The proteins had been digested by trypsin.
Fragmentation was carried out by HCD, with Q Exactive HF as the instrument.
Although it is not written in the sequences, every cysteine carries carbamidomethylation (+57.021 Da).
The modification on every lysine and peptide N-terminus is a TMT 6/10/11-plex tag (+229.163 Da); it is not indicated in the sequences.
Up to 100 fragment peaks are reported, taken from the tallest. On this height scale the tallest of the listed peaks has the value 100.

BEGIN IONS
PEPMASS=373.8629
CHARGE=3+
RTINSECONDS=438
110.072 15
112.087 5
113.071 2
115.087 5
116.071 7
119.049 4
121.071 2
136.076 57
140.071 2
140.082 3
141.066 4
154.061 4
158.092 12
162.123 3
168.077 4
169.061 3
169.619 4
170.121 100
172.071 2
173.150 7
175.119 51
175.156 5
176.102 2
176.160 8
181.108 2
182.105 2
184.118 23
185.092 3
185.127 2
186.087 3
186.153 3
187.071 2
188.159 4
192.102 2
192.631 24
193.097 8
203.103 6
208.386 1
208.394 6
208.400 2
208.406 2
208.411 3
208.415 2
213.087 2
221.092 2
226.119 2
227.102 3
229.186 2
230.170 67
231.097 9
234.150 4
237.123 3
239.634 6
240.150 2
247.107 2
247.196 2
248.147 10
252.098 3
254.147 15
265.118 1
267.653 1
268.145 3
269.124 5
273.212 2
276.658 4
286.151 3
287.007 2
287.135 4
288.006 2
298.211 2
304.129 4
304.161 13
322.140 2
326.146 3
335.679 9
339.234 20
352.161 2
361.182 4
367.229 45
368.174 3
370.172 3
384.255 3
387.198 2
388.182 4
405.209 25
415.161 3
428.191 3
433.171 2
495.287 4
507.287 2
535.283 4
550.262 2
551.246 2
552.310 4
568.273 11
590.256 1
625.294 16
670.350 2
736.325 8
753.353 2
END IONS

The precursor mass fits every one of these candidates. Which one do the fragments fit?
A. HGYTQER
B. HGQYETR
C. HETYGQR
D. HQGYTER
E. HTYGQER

(D)
Matched ions (b and y): 5 for A, 8 for B, 4 for C, 12 for D and 5 for E.

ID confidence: almost certain
Explained peaks: 175.119 [y1] | 304.161 [y2] | 405.209 [y3] | 568.273 [y4] | 625.294 [y5] | 753.353 [y6] | 367.229 [b1] | 184.118 [b1^2] | 495.287 [b2] | 248.147 [b2^2] | 552.310 [b3] | 276.658 [b3^2] | 158.092 [y1-17] | 286.151 [y2-18] | 287.135 [y2-17] | 387.198 [y3-18] | 388.182 [y3-17] | 550.262 [y4-18] | 551.246 [y4-17] | 736.325 [y6-17] | 368.174 [y6-18^2] | 239.634 [b2-17^2] | 535.283 [b3-17] | 267.653 [b3-18^2] | 268.145 [b3-17^2] | 339.234 [a1] | 186.087 [int. QG] | 193.097 [int. GY-28] | 203.103 [int. TE-28] | 213.087 [int. TE-18] | 221.092 [int. GY] | 231.097 [int. TE] | 237.123 [int. YT-28] | 247.107 [int. YT-18] | 265.118 [int. YT] | 304.129 [int. GYT-18] | 322.140 [int. GYT] | 110.072 [H immonium] | 112.087 [R-17 immonium] | 136.076 [Y immonium] | 230.170 [whole tag]